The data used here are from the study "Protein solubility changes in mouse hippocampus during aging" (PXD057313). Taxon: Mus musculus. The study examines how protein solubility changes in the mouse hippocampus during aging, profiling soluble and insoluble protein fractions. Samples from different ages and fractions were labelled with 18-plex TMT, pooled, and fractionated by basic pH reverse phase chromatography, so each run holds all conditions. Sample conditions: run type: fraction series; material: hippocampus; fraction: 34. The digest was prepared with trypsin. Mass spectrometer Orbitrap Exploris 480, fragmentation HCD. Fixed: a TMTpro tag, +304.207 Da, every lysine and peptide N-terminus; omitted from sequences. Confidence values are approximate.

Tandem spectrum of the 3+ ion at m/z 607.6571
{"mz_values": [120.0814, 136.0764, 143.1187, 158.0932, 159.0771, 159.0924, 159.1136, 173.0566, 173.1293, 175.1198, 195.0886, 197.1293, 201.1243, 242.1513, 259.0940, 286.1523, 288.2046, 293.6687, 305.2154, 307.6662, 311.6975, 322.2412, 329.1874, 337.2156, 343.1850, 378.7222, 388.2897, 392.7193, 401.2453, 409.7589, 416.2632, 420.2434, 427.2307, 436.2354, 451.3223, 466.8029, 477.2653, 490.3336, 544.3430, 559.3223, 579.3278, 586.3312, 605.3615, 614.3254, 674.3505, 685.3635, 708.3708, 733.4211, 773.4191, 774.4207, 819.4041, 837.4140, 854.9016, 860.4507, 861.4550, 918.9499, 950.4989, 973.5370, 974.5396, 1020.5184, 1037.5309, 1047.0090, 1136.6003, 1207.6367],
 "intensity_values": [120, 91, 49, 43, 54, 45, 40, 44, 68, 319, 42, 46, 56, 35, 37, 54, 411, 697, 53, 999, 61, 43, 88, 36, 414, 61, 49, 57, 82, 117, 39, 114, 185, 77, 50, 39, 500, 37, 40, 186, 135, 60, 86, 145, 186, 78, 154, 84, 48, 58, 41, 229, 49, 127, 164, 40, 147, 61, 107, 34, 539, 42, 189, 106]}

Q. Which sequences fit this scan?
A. DGHAVSIEEYLQR (prob. 99%)

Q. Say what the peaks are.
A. 136.0764 = Y immonium, 158.0932 = y1-17, 173.1293 = internal SI-28, 175.1198 = y1, 195.0886 = internal GH, 201.1243 = internal SI, 242.1513 = internal LQ, 259.0940 = internal EE, 286.1523 = y2-17, 305.2154 = tag ion, 307.6662 = b3^2, 343.1850 = b4^2, 392.7193 = b5^2, 416.2632 = y3, 420.2434 = b1, 427.2307 = b6-18^2, 436.2354 = b6^2, 477.2653 = b2, 579.3278 = y4, 586.3312 = a3, 614.3254 = b3, 685.3635 = b4, 708.3708 = y5, 819.4041 = y6-18, 837.4140 = y6, 950.4989 = y7, 1037.5309 = y8, 1136.6003 = y9, 1207.6367 = y10

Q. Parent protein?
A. Zinc finger E-box-binding homeobox 2 (Zeb2, Q9R0G7), residues 157 to 169.

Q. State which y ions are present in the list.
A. y1, y3, y4, y5, y6, y7, y8, y9 and y10.